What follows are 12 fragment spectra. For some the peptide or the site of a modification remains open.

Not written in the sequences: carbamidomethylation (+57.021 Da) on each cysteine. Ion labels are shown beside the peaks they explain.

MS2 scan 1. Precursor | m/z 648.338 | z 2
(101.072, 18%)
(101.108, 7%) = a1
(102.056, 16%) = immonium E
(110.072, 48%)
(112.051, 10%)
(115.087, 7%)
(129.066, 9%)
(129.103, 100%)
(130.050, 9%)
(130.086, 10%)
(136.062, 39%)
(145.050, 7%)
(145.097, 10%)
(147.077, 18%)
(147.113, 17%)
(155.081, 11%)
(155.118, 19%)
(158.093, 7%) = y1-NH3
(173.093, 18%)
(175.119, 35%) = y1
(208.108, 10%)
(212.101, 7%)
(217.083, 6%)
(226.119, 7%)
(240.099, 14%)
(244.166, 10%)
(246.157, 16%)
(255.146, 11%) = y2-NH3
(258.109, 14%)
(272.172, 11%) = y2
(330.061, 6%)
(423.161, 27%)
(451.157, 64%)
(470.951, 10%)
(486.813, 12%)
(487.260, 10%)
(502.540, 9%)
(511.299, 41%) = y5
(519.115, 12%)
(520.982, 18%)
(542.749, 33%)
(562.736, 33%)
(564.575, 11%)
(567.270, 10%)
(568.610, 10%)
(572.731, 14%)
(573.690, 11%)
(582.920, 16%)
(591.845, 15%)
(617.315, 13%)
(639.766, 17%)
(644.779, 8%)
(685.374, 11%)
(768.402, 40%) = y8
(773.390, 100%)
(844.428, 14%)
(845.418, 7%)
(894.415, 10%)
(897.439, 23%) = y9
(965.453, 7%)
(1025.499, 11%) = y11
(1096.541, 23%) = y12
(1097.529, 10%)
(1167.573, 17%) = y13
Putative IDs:
#1 KAAGAEGAEPAAPR (0.99)
Mods: none; Matched intensity: 20%; Cleavages seen: 8 of 13; Species: Homo sapiens; Neutral mass: 1294.661 Da

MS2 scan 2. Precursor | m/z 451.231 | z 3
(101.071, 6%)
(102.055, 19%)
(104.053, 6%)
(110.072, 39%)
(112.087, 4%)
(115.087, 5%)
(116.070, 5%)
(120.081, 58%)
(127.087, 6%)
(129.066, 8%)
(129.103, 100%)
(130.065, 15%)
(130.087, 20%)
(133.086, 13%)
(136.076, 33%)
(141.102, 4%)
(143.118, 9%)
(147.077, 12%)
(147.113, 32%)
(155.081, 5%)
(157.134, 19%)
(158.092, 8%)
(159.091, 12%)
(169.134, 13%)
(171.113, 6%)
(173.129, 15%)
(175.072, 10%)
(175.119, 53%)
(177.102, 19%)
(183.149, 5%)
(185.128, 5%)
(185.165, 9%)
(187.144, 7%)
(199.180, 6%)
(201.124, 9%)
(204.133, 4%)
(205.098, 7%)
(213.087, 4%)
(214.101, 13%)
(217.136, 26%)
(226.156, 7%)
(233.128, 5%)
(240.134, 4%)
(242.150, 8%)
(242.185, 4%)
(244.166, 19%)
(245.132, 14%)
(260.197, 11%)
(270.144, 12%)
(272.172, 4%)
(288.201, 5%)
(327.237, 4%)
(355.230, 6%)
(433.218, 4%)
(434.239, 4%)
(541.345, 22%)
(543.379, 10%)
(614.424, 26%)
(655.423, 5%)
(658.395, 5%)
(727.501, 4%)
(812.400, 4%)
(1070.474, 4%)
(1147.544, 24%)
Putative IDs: unassigned
Neutral mass: 1350.671 Da

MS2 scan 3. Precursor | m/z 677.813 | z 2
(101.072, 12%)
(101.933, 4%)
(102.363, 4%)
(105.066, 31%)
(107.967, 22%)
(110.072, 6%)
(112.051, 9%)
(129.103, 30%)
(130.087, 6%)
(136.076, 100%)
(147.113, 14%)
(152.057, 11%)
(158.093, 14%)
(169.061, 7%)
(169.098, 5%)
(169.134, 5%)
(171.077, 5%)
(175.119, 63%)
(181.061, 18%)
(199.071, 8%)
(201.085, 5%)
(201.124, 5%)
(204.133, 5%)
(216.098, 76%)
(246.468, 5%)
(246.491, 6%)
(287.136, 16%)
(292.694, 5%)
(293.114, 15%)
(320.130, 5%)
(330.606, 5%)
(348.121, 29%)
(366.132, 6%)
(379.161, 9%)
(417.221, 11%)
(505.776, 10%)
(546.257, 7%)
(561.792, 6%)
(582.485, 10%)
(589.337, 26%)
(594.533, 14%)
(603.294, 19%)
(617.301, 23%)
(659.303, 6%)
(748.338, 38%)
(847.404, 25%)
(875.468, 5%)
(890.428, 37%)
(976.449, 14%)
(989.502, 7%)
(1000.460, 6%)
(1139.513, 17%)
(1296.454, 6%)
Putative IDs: no confident match
Neutral mass: 1353.611 Da

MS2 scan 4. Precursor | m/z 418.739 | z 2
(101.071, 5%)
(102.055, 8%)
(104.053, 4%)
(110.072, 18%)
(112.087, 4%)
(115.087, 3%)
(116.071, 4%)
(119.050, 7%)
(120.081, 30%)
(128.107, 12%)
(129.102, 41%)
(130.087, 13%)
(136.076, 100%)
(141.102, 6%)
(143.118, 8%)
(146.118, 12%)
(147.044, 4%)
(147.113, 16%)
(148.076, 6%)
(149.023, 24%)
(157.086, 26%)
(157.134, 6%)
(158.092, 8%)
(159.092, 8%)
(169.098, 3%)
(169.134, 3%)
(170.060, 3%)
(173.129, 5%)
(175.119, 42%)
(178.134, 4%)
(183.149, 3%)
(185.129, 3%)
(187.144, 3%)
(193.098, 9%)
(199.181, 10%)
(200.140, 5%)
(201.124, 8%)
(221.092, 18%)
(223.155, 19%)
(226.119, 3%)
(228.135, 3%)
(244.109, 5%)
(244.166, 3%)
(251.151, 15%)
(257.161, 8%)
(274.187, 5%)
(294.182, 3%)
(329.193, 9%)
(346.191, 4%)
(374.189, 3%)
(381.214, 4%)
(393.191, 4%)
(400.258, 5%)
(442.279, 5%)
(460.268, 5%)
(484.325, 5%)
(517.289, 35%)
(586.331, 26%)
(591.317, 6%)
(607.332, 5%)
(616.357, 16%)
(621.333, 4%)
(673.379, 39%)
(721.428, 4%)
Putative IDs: none found
Neutral mass: 835.463 Da

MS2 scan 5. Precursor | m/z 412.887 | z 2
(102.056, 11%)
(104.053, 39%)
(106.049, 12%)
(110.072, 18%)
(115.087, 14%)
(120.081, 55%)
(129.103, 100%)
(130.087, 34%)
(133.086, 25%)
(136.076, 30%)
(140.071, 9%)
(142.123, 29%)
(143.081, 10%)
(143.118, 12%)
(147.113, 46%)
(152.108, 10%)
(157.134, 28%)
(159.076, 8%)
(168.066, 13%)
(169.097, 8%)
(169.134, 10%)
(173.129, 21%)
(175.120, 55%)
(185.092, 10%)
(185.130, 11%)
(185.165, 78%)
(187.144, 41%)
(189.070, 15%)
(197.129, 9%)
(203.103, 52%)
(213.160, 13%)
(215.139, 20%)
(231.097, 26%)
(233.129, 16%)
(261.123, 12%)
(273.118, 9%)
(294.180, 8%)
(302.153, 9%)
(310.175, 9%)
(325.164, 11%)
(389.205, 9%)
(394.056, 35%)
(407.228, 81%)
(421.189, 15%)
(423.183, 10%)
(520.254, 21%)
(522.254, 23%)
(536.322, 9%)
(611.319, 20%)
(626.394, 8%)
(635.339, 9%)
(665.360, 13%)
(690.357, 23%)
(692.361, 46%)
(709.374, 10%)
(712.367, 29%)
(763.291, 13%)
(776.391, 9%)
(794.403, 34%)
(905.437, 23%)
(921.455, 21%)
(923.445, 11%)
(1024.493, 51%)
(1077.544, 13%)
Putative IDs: not identified
Neutral mass: 823.759 Da

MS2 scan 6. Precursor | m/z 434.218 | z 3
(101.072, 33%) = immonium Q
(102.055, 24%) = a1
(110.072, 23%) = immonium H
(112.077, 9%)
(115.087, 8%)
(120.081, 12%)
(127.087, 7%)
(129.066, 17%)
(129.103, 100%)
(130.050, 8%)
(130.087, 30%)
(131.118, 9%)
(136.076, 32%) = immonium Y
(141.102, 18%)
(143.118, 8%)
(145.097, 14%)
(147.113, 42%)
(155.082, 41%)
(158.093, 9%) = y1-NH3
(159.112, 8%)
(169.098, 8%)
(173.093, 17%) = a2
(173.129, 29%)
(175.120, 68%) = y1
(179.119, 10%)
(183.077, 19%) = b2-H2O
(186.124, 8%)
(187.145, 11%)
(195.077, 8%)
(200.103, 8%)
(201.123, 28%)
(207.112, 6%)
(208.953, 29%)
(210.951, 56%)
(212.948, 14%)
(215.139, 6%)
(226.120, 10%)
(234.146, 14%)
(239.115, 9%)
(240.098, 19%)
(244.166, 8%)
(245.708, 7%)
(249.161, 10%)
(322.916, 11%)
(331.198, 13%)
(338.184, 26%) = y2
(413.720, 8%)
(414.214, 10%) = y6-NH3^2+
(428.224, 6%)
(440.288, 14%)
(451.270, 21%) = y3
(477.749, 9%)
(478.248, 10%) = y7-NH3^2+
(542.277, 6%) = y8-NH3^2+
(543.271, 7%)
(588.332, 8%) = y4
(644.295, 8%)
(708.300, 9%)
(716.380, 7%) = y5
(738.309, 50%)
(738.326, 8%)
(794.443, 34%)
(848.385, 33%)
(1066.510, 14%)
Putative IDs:
#1 EAQQQQHLYR (0.90)
Mods: none; Matched intensity: 27%; Cleavages seen: 5 of 9; Species: Homo sapiens; Neutral mass: 1299.632 Da

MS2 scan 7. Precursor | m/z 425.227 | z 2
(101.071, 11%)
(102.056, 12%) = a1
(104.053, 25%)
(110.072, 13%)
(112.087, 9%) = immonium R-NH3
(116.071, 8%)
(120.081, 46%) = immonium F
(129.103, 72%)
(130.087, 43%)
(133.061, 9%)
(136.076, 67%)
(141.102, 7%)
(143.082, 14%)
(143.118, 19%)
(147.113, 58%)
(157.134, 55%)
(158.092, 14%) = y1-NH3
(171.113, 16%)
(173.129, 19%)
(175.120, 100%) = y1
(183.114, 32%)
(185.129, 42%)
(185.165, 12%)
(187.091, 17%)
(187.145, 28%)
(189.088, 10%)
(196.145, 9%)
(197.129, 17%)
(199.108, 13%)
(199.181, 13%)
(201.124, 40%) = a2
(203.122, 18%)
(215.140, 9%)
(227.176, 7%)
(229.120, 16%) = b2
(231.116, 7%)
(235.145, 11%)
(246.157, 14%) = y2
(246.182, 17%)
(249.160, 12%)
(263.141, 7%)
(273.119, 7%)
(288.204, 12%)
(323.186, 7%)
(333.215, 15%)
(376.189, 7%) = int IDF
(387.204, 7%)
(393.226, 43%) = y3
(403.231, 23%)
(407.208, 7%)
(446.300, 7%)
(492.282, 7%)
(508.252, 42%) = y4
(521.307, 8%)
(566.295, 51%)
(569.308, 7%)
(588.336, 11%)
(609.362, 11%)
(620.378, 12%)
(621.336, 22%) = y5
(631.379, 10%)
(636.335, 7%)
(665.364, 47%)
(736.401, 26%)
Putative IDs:
#1 EVIDFAR (0.75)
#2 none of these (0.25)
Neutral mass: 848.439 Da

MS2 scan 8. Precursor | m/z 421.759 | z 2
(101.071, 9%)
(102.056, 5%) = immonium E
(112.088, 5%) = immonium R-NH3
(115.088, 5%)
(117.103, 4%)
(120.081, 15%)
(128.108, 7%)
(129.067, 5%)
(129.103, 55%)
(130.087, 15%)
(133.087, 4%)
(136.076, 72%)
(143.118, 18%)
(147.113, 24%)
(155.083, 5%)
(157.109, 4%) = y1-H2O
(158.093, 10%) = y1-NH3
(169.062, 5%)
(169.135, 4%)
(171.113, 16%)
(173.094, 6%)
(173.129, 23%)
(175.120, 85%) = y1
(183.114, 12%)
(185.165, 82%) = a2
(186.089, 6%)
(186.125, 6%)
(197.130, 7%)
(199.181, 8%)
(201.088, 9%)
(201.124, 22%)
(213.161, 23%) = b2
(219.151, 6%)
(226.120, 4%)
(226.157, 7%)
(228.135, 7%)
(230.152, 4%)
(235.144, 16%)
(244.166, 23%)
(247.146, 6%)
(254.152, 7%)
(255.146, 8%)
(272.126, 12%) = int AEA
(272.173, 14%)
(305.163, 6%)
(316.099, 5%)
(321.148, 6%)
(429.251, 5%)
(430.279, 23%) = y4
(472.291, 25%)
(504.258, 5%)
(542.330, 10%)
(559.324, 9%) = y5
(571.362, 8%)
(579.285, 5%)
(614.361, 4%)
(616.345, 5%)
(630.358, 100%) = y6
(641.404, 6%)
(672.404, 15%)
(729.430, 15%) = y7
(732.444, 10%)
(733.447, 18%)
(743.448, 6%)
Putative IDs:
#1 IVAEAIAR (0.90)
Mods: none; Matched intensity: 38%; Cleavages seen: 5 of 7; Species: Homo sapiens; Neutral mass: 841.503 Da
Another precursor seems to contribute: VATVSLPR/2 at m/z 421.76, with 171.113: b2, 272.173: y2, 472.291: y4, 571.362: y5, 672.404: y6, 743.448: y7

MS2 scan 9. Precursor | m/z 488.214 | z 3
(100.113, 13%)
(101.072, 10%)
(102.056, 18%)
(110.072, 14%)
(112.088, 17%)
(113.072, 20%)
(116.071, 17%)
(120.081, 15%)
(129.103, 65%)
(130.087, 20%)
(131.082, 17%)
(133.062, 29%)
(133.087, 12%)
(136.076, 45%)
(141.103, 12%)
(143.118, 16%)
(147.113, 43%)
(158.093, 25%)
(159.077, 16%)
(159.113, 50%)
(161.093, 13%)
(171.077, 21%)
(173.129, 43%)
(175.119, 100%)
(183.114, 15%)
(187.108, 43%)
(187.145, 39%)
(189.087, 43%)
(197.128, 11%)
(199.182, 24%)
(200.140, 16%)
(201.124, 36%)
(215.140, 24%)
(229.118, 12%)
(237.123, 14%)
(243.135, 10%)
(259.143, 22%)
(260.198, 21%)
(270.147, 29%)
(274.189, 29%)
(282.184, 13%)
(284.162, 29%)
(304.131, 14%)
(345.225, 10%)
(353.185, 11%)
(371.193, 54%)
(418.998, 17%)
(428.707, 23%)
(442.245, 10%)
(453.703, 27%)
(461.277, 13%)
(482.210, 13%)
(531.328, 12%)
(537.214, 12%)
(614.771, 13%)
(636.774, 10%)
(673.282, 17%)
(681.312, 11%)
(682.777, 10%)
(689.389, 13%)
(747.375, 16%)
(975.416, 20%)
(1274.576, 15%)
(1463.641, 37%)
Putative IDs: none found
Neutral mass: 1461.620 Da

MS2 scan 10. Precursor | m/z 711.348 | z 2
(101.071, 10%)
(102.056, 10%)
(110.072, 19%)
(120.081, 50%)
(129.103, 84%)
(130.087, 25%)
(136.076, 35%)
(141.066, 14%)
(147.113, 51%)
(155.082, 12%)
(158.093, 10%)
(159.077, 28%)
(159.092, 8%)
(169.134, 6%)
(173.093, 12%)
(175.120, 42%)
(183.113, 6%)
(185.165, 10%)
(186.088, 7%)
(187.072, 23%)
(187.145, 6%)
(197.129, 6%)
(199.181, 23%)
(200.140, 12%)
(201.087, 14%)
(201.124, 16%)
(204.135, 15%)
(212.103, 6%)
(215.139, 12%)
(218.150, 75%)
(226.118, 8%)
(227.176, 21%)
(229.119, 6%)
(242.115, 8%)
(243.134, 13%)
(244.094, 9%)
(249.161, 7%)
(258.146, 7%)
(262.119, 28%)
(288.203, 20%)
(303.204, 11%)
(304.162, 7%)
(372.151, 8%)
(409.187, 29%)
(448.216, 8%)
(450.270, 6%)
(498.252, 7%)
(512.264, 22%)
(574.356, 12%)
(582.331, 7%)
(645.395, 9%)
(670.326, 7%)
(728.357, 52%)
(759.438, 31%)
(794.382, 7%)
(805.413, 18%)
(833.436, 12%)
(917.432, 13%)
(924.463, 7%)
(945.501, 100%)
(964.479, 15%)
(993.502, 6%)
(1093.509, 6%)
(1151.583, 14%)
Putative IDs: none found
Neutral mass: 1420.681 Da

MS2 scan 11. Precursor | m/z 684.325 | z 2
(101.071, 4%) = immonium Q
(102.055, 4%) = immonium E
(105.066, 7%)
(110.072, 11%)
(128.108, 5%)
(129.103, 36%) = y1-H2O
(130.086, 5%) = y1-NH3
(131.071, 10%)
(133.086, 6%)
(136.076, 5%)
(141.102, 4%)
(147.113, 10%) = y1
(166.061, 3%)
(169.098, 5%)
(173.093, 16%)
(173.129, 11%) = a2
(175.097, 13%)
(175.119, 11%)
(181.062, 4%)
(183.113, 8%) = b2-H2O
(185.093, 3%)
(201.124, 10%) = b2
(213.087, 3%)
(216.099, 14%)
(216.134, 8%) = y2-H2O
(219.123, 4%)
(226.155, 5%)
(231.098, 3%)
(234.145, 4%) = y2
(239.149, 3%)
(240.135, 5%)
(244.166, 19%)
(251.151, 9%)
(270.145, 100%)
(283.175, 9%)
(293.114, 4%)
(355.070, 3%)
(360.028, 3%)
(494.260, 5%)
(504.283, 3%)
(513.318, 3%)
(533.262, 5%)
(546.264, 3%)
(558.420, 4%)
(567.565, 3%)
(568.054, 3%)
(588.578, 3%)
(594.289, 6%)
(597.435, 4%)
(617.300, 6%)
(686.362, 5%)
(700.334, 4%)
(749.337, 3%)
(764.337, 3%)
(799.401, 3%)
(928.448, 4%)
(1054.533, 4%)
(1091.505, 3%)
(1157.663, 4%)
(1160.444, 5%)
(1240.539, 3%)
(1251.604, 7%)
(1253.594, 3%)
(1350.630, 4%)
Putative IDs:
#1 VTETEDTQMVSK (0.25)
#2 none of these (0.75)
Neutral mass: 1366.635 Da

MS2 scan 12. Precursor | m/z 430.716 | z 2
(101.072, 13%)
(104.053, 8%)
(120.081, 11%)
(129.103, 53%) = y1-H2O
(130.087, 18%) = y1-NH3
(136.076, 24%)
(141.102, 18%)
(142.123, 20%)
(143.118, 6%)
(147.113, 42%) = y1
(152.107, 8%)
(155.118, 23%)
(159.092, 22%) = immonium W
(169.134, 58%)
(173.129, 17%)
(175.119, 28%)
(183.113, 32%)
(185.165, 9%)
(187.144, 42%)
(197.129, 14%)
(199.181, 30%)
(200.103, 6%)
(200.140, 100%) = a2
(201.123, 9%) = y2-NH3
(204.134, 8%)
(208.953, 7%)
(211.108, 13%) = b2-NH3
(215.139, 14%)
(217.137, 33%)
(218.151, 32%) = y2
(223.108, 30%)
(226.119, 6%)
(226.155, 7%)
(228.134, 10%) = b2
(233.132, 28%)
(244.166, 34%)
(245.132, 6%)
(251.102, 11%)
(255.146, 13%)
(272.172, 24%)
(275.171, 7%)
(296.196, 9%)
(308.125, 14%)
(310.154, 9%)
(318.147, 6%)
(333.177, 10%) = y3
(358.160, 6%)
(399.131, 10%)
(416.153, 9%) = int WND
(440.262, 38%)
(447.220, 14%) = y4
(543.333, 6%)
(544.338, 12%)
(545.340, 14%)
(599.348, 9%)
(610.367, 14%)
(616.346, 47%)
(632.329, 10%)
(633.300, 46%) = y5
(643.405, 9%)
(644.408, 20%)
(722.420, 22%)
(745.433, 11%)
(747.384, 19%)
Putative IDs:
#1 NIWNDAK (0.90)
Mods: none; Matched intensity: 30%; Cleavages seen: 5 of 6; Species: Homo sapiens; Neutral mass: 859.417 Da

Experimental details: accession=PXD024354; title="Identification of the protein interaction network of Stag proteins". The sample material stems from Homo sapiens. The study maps chromatin-bound STAG1 (SA1) interaction partners in HCT116 cells with and without acute auxin-induced RAD21 (cohesin) degradation. SA1 immunoprecipitations from untreated, auxin-treated, control siRNA and SA1 siRNA cells, plus IgG mock pulldowns, were compared by label-free quantification in three biological replicates. Proteolysis: trypsin. The peptides were measured on Q Exactive. Note that fragments of known charge are reported as if singly charged.